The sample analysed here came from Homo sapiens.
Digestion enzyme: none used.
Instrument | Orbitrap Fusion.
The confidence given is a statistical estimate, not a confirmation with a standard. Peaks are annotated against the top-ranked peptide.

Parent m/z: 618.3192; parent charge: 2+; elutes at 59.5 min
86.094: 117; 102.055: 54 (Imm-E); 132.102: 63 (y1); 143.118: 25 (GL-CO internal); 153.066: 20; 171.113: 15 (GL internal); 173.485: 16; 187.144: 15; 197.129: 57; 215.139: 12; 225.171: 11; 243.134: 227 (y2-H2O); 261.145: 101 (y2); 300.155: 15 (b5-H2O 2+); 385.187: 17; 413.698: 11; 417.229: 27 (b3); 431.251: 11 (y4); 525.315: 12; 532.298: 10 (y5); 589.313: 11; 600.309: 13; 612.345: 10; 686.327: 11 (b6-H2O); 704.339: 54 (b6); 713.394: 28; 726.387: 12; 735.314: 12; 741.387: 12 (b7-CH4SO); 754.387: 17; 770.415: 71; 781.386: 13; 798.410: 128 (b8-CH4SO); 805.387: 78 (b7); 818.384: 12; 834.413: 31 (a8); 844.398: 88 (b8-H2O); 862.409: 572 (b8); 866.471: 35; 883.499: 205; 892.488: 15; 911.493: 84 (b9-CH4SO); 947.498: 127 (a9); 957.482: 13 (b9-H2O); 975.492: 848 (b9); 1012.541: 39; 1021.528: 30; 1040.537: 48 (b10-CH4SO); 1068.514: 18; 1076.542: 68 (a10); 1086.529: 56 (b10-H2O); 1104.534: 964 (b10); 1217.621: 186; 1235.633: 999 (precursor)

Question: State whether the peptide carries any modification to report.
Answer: Yes, namely oxidation on M3.

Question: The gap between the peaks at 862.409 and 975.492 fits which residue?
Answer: Delta = 113.083; match: leucine or isoleucine (L/I) (residue mass 113.084).

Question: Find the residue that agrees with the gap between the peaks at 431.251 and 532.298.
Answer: Gap 101.047: threonine (T), residue mass 101.048.

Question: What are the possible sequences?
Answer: RLM[Oxidation]AESTGLEL (0.99)